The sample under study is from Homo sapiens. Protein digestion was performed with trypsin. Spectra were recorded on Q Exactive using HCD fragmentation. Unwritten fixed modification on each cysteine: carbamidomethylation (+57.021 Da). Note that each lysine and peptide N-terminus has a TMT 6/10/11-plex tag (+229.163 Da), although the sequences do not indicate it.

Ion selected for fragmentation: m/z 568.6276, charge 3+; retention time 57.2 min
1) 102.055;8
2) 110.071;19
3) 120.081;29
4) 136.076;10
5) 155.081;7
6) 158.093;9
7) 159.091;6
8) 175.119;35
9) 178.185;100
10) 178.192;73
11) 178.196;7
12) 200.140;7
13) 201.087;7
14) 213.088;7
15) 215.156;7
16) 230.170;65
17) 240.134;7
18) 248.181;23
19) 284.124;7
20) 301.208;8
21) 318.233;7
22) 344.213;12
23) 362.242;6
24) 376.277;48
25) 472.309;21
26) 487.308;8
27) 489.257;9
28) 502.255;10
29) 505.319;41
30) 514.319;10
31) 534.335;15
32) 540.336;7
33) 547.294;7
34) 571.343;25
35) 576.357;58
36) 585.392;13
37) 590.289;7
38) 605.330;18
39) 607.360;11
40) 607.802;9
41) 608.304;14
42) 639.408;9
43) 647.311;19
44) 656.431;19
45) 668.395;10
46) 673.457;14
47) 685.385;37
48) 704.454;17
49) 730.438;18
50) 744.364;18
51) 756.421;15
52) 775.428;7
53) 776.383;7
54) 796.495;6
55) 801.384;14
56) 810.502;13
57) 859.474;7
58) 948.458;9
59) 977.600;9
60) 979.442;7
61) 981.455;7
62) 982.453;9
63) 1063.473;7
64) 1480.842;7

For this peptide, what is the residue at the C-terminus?
Residue: arginine (R).

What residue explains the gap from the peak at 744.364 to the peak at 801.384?
Gap: 57.020 | Match: glycine (G) | Residue mass: 57.021

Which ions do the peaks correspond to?
102.06 -> immonium E, 120.08 -> immonium F, 158.09 -> y1-NH3, 175.12 -> y1, 230.17 -> tag ion, 344.21 -> b1, 571.34 -> b3, 590.29 -> y5, 647.31 -> y6, 685.39 -> b4, 744.36 -> y7, 756.42 -> b5, 801.38 -> y8, 948.46 -> y9

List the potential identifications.
NINNAFGPGTANER
Estimated confidence: very strong